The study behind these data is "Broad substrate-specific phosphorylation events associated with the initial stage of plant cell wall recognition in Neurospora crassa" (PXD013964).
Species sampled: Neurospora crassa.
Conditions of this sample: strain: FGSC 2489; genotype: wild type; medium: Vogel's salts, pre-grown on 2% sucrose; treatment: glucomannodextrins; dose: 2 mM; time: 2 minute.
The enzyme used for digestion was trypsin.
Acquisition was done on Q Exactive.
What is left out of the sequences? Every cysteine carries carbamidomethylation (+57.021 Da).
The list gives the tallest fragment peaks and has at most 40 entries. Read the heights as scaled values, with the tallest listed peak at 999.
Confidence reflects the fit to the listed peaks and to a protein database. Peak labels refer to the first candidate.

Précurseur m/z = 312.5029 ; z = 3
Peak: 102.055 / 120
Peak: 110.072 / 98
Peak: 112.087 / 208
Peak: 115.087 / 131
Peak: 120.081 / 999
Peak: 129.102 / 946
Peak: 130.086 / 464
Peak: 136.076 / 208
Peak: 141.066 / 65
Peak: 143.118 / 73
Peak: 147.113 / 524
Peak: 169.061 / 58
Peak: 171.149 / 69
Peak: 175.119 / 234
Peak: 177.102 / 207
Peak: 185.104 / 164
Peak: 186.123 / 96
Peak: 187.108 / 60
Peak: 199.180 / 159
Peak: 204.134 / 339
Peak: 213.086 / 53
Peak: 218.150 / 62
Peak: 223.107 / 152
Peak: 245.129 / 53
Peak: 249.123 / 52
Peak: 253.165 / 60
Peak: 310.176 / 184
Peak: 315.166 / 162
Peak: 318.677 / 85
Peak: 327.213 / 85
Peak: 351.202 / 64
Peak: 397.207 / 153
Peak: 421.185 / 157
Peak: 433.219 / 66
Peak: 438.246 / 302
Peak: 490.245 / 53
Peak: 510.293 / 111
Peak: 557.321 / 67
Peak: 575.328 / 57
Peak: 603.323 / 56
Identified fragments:
imm F: 120.081
y1-18: 129.102
y1: 147.113
y1-17: 130.086
y2: 204.134
b4-18: 438.246
imm R-17: 112.087
y3-18: 315.166
a1: 102.055
y2-18: 186.123
y5^2+: 318.677
internal GLR: 327.213
internal RFE: 433.219
y2-17: 187.108
b2-18: 169.061
a5: 575.328
b5: 603.323
Candidates:
- EGLRFEGK (confident, 99%)
Calculated mass: 934.4872 Da | Precursor mass error: -0.4 ppm | Share of listed intensity explained: 64% | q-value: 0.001